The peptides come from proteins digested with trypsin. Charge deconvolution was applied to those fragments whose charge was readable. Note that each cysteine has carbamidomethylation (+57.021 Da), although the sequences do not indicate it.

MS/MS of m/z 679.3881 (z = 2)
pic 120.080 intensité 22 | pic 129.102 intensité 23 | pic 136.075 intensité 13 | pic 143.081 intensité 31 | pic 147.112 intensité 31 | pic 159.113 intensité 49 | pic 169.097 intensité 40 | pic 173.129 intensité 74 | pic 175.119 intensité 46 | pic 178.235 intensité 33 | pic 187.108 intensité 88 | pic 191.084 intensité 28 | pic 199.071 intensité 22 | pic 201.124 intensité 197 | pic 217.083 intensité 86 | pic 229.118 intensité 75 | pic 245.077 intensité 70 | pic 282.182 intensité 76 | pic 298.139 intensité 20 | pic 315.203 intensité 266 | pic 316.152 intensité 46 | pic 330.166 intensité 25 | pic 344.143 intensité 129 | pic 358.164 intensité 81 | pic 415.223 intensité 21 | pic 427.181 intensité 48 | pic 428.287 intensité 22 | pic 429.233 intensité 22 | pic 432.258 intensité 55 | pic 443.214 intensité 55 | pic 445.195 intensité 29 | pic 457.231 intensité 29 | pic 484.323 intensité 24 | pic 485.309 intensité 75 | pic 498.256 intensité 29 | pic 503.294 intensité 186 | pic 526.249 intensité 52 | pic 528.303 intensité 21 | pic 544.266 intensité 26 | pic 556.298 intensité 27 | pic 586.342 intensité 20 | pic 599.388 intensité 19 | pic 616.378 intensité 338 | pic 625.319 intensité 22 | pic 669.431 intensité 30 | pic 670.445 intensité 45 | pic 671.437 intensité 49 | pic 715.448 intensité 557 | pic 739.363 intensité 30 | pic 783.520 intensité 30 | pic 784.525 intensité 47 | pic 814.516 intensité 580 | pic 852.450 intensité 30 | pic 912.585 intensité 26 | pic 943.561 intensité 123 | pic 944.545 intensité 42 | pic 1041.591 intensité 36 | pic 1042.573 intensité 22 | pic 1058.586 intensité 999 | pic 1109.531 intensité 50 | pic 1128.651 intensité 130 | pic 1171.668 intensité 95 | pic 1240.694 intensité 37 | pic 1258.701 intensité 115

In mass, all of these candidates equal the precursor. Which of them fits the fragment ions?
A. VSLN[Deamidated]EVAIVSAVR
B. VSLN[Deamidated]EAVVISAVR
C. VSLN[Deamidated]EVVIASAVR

Option: C; peptide: VSLN[Deamidated]EVVIASAVR.

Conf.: 99%
Peaks accounted for:
159.113 a2
169.097 b2-H2O
173.129 internal-SL-CO
175.119 y1
187.108 b2
201.124 internal-SL
217.083 internal-N[Deamidated]E-CO
229.118 internal-LN[Deamidated]
245.077 internal-N[Deamidated]E
282.182 b3-H2O
298.139 internal-SLN[Deamidated]-H2O
316.152 internal-SLN[Deamidated]
344.143 internal-N[Deamidated]EV
358.164 internal-LN[Deamidated]E
415.223 b4
432.258 y4
443.214 internal-N[Deamidated]EVV
445.195 internal-SLN[Deamidated]E
457.231 internal-LN[Deamidated]EV
503.294 y5
526.249 b5-H2O
544.266 b5
586.342 y11²⁺
616.378 y6
625.319 b6-H2O
715.448 y7
814.516 y8
943.561 y9
1058.586 y10
1171.668 y11
1240.694 y12-H2O
1258.701 y12